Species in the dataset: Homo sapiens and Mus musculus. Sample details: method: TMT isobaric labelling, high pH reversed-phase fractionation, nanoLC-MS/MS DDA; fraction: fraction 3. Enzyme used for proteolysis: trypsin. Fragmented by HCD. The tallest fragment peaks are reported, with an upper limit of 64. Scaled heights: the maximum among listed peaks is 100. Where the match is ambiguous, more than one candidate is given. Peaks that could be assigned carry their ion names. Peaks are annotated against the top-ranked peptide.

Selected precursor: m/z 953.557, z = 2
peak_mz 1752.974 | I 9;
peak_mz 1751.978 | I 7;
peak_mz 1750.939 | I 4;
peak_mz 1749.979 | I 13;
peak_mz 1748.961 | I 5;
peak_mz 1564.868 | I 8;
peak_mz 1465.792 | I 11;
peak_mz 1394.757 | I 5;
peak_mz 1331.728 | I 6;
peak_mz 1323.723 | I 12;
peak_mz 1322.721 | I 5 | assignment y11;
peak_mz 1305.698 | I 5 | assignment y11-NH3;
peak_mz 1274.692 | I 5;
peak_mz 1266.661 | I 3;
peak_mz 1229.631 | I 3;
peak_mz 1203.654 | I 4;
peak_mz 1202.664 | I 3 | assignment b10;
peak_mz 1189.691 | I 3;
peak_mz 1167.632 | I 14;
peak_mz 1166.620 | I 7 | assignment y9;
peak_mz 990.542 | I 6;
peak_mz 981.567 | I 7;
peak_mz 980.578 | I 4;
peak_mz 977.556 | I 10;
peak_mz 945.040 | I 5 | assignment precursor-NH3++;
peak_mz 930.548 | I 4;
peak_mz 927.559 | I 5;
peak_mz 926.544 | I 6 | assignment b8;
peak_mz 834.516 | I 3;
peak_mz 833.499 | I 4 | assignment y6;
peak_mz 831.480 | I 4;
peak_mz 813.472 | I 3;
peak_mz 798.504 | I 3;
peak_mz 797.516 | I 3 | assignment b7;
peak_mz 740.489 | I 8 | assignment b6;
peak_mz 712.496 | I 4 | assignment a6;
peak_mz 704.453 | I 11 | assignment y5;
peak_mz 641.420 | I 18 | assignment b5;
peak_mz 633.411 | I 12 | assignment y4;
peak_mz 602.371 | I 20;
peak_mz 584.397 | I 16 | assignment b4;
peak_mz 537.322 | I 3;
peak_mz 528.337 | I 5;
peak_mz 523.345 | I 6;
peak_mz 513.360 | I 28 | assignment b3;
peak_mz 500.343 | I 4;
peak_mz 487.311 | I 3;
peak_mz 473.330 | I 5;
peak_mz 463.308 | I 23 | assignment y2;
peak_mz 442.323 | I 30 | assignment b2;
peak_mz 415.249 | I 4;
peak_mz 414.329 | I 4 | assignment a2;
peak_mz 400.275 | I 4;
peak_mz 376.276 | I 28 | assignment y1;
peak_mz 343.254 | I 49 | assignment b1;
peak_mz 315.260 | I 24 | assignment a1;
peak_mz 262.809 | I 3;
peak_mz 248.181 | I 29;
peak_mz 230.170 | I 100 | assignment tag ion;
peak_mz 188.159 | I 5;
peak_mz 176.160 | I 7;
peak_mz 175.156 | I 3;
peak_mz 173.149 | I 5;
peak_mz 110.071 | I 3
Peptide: [TMT6plex]-IVAAGVGEFEAGISK[TMT6plex]
Confidence: near certain, 99%
Modifications: a TMT 6/10/11-plex tag on the N-terminus and a TMT 6/10/11-plex tag on K15
Calculated mass: 1905.0977 Da
Backbone bonds with an ion: 13 of 14
Precursor neutral mass: 1905.099 Da
Peptide ends: one end was not made by the enzyme
Order not fixed by the main ion series: G12-I13